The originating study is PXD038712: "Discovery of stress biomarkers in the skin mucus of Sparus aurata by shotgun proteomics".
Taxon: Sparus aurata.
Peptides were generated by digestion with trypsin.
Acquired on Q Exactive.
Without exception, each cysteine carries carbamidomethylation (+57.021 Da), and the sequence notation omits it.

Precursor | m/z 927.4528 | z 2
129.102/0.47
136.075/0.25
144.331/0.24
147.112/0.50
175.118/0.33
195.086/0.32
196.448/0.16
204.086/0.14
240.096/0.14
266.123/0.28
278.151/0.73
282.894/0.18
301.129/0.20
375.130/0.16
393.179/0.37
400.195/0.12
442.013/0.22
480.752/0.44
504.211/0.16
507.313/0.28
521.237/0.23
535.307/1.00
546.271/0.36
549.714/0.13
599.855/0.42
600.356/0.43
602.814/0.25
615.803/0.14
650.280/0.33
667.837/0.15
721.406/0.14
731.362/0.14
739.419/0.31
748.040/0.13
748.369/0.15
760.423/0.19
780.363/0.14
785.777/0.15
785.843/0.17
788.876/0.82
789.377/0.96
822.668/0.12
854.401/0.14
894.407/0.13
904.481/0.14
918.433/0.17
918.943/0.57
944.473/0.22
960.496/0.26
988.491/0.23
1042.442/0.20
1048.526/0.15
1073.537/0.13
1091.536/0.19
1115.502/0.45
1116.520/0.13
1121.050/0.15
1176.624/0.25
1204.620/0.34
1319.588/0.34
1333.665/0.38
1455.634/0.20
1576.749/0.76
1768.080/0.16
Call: RLQHPQAEMIEQDMK 99%
Error: -0.7 ppm
Explained intensity: 62%
Taxon: Sparus aurata
Precursor neutral mass: 1852.891 Da
Assignments:
y(1)-H2O	129.102
y(1)	147.112
int. QH	266.123
y(2)	278.151
int. QDM	375.130
y(3)	393.179
b(8)^2+	480.752
y(4)-NH3	504.211
a(4)	507.313
y(4)	521.237
b(4)	535.307
b(9)^2+	546.271
b(10)^2+	602.814
y(5)	650.280
b(12)^2+	731.362
b(6)	760.423
b(13)-NH3^2+	780.363
b(13)^2+	788.876
b(13)^2+ M+1	789.377
b(14)^2+	854.401
y(7)	894.407
p-NH3^2+	918.943
b(8)	960.496
b(9)-H2O	1073.537
b(9)	1091.536
a(10)	1176.624
b(10)	1204.620
y(11)	1319.588
b(11)	1333.665
b(13)	1576.749